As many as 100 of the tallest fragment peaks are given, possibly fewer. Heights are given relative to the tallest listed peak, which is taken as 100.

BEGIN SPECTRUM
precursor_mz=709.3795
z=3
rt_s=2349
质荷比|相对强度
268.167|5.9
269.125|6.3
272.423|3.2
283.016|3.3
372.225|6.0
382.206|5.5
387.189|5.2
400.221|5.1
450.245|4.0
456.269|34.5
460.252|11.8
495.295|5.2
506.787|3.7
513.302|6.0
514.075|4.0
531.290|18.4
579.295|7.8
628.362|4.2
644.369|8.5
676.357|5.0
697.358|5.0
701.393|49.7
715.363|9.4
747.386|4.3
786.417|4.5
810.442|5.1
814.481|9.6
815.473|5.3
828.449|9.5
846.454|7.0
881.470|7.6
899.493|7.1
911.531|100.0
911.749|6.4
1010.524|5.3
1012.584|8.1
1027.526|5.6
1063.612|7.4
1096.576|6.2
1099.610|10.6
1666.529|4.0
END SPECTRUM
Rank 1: AAGSLLSDLAQSTPLGLAGVER
Certainty: 0.90
Modifications: none
Elemental formula: C91H156N26O32
Monoisotopic mass: 2125.1379 Da
Share of listed intensity explained: 84%
Bonds covered: 13 of 21
Observed mass: 2125.117 Da
Assigned peaks:
m/z 460.252: y4+
m/z 531.290: y5+
m/z 644.369: y6+
m/z 701.393: y7+
m/z 814.481: y8+
m/z 911.531: y9+
m/z 456.269: y9++
m/z 1012.584: y10+
m/z 506.787: y10++
m/z 1099.610: y11+
m/z 400.221: b5+
m/z 513.302: b6+
m/z 715.363: b8+
m/z 828.449: b9+
m/z 899.493: b10+
m/z 1027.526: b11+
m/z 269.125: b4-H2O+
m/z 382.206: b5-H2O+
m/z 495.295: b6-H2O+
m/z 697.358: b8-H2O+
m/z 810.442: b9-H2O+
m/z 881.470: b10-H2O+
m/z 1010.524: b11-NH3+
m/z 1096.576: b12-H2O+
m/z 372.225: a5+
m/z 268.167: int(PLG)
m/z 387.189: int(SDLA)

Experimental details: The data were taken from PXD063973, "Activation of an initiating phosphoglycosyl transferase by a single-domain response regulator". The biological material was derived from Myxococcus xanthus DK 1622. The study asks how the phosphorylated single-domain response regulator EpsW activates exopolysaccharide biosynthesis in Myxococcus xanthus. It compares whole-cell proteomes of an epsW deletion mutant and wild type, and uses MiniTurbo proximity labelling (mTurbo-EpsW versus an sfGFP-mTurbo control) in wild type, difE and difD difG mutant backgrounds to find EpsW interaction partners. Experimental condition: strain: DK1622 background; material: cells. The digesting enzyme was trypsin. Spectra were acquired by HCD fragmentation; the instrument was Orbitrap Exploris 480.